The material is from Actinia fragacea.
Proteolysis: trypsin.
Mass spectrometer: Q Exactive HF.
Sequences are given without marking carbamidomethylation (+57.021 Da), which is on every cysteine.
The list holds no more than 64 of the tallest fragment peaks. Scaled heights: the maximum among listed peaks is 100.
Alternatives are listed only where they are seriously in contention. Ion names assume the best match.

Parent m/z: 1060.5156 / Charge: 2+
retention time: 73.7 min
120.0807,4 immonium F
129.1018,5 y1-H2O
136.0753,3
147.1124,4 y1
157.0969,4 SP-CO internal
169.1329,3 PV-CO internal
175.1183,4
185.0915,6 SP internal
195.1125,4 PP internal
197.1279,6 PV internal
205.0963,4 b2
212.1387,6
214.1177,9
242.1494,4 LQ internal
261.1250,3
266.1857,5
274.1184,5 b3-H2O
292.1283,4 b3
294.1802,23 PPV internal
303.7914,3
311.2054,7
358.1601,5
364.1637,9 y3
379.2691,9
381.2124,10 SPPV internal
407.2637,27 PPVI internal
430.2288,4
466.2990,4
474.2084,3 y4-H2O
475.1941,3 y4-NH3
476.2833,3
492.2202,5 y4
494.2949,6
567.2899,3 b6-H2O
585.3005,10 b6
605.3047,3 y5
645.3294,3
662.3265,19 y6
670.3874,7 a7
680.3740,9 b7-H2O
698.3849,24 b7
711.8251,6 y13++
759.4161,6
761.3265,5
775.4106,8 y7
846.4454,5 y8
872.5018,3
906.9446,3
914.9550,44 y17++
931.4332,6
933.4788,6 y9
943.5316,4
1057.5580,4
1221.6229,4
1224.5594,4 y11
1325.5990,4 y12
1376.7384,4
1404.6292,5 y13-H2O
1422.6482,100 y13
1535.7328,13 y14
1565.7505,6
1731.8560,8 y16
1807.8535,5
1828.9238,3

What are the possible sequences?
GFSPPVIPTCMSALGLQCGK
Certainty: 99%

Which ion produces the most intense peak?
The signal at m/z 1422.6482 is annotated y13: the last 13 residues (PTCMSALGLQCGK), charge 1+.

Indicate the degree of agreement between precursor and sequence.
Calculation gives m/z 1060.5205, hence an error of -4.6 ppm.

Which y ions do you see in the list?
y1, y3, y4, y5, y6, y7, y8, y9, y11, y12, y13, y14, y16 and y17.